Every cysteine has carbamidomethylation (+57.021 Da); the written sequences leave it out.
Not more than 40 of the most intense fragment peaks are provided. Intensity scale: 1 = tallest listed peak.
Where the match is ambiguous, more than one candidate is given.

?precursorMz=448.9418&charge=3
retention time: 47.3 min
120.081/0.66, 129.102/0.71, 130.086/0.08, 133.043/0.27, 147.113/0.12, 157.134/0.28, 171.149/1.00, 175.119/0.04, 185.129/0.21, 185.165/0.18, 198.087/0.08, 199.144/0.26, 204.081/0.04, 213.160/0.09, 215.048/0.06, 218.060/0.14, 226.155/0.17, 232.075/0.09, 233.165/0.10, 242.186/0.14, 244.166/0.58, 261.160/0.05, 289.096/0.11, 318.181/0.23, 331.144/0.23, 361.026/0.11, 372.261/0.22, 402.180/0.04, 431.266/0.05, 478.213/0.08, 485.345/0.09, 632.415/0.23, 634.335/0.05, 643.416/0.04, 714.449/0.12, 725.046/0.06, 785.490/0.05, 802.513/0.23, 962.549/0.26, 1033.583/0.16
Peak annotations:
| m/z | ion |
|---|---|
| 147.113 | y(1) +K |
| 244.166 | y(2) +P |
| 372.261 | y(3) +K |
| 485.345 | y(4) +L |
| 632.415 | y(5) +F |
| 802.513 | y(7) +GL |
| 962.549 | y(8) +C |
| 1033.583 | y(9) +A |
| 199.144 | b(2) +VV |
| 129.102 | y(1)-H2O |
| 130.086 | y(1)-NH3 |
| 226.155 | y(2)-H2O |
| 785.490 | y(7)-NH3 |
| 171.149 | a(2) |
| 157.134 | internal-IA-CO |
| 185.129 | internal-IA |
| 185.165 | internal-VI-CO |
| 204.081 | internal-AC-CO |
| 213.160 | internal-VI |
| 218.060 | internal-CG |
| 232.075 | internal-AC |
| 233.165 | internal-LF-CO |
| 242.186 | internal-LK |
| 261.160 | internal-LF |
| 289.096 | internal-ACG |
| 318.181 | internal-GLF |
| 331.144 | internal-CGL |
| 402.180 | internal-IACG |
| 431.266 | internal-GLFL |
| 478.213 | internal-CGLF |
| 120.081 | imm F |
| 133.043 | imm C(cam) |
Candidate peptides:
#1 VVIACGLFLKPK: almost certain
Molecular formula: C64H109N15O14S
Monoisotopic mass: 1343.7999 Da
Mass error: +2.7 ppm
Share of listed intensity explained: 93%
From protein: Oligopeptide/dipeptide ABC transporter ATP-binding protein (TPE_2511, S6A1Y3)
Residues: 166-177
Neutral mass: 1343.804 Da

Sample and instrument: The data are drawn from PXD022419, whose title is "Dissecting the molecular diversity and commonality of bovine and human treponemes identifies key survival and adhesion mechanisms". Sample details: organism: Treponema pedis; material: cell pellet. Enzyme: trypsin. What were the spectra measured on? Q Exactive.